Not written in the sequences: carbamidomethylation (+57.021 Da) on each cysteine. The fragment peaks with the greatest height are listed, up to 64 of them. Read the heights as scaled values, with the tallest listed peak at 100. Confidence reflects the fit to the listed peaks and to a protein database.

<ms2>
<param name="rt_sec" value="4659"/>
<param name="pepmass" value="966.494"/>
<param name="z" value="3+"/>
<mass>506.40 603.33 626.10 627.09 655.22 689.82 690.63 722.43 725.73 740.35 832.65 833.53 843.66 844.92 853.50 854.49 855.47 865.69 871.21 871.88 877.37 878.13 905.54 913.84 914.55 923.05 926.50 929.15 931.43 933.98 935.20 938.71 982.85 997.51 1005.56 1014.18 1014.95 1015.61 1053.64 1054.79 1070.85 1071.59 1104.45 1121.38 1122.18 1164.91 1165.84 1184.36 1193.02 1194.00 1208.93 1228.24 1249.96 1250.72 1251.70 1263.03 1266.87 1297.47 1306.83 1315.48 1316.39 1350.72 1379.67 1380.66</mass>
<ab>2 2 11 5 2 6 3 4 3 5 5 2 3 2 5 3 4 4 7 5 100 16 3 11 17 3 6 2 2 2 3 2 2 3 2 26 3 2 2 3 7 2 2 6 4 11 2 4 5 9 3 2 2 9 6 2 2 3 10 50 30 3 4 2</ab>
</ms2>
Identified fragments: 855.47 -> y7 | 926.50 -> y8 | 997.51 -> y9 | 1250.72 -> y12 | 626.10 -> y12++ | 689.82 -> y14++ | 832.65 -> y17++ | 913.84 -> y18++ | 1014.18 -> y20++ | 1164.91 -> y23++ | 1193.02 -> y24++ | 1266.87 -> y25++ | 1315.48 -> y26++ | 877.37 -> y26+++ | 1071.59 -> b10 | 722.43 -> y6-H2O | 853.50 -> b8-H2O | 1053.64 -> b10-H2O | 854.49 -> b8-H2O M+1 | 1251.70 -> y12 M+1
Best hit: [Delta:H(2)C(2)]-ELPFGSTLSLYDVAGAPGVAADLSHIDR [fairly confident]
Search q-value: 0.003
Observed mass: 2896.460 Da

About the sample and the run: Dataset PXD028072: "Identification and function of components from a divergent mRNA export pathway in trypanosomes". Source organism: Trypanosoma cruzi Dm28c. Recorded for this sample: strain: Dm28c; genotype: wild type. Digest: trypsin. Source instrument: LTQ Orbitrap XL ETD. Expect fragment mass errors of up to 0.5 m/z.